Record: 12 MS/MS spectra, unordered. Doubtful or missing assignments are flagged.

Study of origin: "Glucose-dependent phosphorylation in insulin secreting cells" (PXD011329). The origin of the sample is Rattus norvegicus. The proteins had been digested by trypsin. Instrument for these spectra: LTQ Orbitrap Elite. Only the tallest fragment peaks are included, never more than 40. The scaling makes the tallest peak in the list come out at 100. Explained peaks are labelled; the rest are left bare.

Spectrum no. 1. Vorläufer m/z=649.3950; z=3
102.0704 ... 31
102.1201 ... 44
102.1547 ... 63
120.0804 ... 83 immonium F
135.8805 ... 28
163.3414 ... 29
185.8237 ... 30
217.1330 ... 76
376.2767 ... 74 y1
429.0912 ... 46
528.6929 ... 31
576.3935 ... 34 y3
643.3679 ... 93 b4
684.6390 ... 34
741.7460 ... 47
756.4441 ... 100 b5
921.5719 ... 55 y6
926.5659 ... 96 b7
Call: (+229.16)-GQLDLLGVPFTSLK(+229.16)
P(correct): 90%
Elemental formula: C85[13C]8H154N18[15N]2O24; Precursor error: -1.1 ppm; Intensity explained: 54%; Organism: Rattus norvegicus; Stretches of unproven order: G1-D4, L6-G7, P9-T11, S12-L13

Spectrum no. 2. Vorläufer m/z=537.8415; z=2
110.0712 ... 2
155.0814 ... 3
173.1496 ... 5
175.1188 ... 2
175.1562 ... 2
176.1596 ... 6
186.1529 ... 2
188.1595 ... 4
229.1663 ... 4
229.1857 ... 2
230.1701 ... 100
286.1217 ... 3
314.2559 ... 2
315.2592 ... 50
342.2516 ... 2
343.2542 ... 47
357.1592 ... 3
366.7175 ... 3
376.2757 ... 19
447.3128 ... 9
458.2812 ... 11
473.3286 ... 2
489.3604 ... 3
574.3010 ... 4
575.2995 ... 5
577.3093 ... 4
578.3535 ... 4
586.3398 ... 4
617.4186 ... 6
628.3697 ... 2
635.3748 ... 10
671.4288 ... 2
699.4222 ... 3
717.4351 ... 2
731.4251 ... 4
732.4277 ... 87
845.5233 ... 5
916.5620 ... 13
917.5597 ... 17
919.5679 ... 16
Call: no peptide assigned

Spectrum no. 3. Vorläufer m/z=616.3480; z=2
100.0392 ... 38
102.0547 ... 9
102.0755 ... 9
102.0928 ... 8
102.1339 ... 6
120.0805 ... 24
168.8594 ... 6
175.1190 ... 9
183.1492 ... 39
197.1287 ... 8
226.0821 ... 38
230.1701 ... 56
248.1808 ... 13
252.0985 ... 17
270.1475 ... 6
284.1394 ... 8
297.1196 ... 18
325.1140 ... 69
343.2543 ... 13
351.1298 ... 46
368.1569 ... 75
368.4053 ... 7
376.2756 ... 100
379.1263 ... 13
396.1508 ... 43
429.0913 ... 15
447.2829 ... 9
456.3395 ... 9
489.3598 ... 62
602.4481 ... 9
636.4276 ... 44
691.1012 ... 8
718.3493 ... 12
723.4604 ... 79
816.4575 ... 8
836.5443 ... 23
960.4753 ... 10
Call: no confident match

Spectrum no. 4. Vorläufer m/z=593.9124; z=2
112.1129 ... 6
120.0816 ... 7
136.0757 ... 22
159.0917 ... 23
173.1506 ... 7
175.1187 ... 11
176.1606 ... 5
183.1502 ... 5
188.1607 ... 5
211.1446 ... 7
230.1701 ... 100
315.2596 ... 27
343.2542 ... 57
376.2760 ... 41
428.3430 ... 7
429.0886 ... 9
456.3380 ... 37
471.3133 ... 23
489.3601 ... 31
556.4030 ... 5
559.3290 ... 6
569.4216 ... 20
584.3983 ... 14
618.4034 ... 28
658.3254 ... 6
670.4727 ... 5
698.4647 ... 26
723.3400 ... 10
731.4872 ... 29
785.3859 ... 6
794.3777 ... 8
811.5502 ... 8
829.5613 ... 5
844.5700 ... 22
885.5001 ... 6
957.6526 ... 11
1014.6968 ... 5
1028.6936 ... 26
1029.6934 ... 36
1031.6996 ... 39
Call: unknown

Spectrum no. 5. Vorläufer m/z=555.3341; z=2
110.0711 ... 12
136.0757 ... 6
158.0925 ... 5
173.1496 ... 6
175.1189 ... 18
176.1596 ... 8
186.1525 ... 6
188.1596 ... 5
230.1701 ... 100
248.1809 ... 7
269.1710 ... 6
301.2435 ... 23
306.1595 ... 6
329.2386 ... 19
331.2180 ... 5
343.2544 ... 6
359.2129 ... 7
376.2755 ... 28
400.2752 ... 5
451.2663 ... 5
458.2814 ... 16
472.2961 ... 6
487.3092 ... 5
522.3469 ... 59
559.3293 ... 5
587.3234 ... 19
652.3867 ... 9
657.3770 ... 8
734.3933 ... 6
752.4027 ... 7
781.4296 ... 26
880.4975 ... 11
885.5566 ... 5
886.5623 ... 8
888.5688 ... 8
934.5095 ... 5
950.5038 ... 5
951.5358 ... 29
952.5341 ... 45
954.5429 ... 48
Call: no peptide assigned

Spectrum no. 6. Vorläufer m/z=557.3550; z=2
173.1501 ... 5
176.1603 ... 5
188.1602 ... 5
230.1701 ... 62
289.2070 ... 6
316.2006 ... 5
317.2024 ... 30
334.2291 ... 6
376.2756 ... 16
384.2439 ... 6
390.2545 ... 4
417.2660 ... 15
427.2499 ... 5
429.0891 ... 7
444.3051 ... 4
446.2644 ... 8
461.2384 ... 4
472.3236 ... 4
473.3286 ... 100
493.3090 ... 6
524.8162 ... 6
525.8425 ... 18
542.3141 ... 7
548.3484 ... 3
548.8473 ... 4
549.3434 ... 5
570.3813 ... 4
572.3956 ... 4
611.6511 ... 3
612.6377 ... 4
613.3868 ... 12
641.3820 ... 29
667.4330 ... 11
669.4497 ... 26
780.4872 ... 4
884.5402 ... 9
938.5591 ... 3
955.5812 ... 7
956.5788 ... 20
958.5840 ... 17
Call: unidentified

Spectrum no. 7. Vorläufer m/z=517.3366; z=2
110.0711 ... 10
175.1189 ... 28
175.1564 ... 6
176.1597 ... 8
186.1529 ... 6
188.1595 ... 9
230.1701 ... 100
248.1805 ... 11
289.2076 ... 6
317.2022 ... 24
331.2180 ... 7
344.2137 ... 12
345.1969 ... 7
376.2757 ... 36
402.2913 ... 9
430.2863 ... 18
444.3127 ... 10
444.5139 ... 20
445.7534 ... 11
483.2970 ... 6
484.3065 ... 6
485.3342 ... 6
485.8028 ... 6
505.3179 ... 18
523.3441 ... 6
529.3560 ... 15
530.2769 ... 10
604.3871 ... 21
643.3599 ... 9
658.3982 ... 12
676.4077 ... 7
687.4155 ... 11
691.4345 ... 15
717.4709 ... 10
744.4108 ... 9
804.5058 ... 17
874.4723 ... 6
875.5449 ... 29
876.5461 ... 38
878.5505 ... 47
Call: no reliable match

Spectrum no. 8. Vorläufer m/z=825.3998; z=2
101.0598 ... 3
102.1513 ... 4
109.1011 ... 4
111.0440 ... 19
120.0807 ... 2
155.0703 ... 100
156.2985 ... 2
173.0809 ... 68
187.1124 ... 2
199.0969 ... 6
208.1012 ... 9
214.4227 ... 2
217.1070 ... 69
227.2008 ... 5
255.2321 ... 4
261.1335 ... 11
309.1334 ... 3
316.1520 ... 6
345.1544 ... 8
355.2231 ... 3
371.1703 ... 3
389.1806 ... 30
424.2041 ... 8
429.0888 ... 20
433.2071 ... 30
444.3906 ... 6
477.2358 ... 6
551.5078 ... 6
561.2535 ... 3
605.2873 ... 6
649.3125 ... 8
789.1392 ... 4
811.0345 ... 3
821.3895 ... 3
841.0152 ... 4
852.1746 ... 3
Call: not identified

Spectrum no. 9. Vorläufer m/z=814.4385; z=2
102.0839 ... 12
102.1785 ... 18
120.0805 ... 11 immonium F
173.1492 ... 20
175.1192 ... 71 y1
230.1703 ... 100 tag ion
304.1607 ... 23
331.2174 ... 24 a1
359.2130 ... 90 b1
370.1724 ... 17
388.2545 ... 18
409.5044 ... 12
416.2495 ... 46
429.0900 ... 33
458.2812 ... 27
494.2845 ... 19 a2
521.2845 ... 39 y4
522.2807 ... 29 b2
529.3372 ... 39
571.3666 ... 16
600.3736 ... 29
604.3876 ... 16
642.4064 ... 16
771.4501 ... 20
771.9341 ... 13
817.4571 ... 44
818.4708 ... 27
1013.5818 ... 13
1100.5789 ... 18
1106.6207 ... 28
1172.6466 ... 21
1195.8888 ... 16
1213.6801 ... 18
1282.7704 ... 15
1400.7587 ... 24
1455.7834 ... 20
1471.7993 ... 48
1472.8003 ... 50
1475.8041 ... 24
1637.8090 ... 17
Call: (+229.16)-EYPFILDAFQR
P(correct): 65%
Other candidates: something else [35%]

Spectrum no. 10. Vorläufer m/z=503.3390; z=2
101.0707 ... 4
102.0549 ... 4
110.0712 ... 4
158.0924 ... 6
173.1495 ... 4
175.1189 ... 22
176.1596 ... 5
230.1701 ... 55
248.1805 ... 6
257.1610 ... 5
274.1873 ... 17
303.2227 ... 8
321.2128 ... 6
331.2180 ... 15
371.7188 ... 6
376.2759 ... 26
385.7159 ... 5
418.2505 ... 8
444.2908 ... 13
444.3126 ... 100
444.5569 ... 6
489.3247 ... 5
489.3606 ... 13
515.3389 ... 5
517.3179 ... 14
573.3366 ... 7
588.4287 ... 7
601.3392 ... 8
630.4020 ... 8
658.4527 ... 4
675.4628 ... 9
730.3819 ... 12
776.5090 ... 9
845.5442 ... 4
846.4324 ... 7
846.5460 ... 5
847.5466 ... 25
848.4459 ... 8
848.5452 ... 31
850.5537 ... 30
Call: unidentified

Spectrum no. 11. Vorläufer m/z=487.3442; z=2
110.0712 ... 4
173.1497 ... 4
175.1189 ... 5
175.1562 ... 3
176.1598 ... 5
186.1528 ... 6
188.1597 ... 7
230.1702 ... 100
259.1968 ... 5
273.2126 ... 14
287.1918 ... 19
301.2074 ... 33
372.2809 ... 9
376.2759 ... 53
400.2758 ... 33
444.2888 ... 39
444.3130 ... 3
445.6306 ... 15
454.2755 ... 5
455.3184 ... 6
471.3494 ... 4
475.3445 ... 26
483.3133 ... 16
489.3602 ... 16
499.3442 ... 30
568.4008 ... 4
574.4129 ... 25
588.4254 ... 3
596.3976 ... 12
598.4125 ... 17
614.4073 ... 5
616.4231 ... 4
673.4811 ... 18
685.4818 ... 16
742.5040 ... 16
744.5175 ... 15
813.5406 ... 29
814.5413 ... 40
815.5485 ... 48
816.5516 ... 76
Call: unknown

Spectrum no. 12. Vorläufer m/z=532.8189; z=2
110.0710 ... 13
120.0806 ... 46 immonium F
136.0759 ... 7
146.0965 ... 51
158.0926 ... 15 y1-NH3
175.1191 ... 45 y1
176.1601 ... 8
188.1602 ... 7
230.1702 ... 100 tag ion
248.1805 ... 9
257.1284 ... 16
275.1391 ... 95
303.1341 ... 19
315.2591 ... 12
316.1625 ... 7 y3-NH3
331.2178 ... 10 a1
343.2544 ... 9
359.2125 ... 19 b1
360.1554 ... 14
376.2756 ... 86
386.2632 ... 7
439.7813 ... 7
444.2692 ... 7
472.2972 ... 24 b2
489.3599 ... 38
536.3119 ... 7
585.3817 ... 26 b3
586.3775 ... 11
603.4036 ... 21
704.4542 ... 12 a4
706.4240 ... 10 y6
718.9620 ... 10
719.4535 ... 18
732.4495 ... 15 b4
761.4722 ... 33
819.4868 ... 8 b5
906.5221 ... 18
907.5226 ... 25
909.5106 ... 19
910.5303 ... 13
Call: (+229.16)-ELIFSAR
P(correct): 80%
Other candidates: something else [20%]